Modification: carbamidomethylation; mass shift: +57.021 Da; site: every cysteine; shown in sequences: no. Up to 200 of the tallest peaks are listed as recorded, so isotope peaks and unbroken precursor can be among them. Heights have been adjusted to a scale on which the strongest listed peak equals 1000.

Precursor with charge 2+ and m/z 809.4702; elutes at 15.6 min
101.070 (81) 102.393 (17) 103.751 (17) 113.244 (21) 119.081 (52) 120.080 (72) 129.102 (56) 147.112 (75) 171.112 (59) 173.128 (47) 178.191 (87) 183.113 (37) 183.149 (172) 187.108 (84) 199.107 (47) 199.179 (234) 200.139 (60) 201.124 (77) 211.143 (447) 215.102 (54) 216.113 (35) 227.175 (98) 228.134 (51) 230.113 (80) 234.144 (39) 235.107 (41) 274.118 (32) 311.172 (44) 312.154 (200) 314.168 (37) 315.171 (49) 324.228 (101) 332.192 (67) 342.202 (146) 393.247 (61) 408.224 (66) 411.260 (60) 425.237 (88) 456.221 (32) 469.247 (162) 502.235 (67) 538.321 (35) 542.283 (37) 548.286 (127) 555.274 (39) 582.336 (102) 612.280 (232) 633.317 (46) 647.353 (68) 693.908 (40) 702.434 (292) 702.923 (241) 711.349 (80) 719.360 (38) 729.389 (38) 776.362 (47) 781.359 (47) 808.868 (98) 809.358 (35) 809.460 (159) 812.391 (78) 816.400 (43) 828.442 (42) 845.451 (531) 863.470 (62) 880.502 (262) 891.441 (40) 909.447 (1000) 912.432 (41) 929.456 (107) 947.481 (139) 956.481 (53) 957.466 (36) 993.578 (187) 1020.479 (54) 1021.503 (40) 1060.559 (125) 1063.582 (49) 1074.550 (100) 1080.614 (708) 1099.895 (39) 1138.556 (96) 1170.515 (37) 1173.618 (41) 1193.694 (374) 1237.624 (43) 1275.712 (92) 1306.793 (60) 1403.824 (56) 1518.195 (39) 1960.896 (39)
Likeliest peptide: DVPLISLANILHNAK - 99%
Modified residues: none
Elemental formula: C73H124N20O21
Error: +0.5 ppm
Cleavages seen: 10 of 14
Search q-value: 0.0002
Neutral mass: 1616.926 Da
Residues the ladder does not order: D1-V2, A8-I10, N13-A14
Fragment matches: 129.102 -> y1-H2O+ | 147.112 -> y1+ | 187.108 -> a2+ | 200.139 -> y2-H2O+ | 201.124 -> y2-NH3+ | 215.102 -> b2+ | 312.154 -> b3+ | 324.228 -> internal PLI | 332.192 -> y3+ | 411.260 -> internal PLIS | 425.237 -> b4+ | 469.247 -> y4+ | 538.321 -> b5+ | 582.336 -> y5+ | 693.908 -> y13-NH3++ | 863.470 -> y8-NH3+ | 880.502 -> y8+ | 993.578 -> y9+ | 1063.582 -> y10-NH3+ | 1080.614 -> y10+ | 1193.694 -> y11+ | 1306.793 -> y12+ | 1403.824 -> y13+

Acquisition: The proteins had been digested by trypsin. Instrument for these spectra: Orbitrap Fusion Lumos.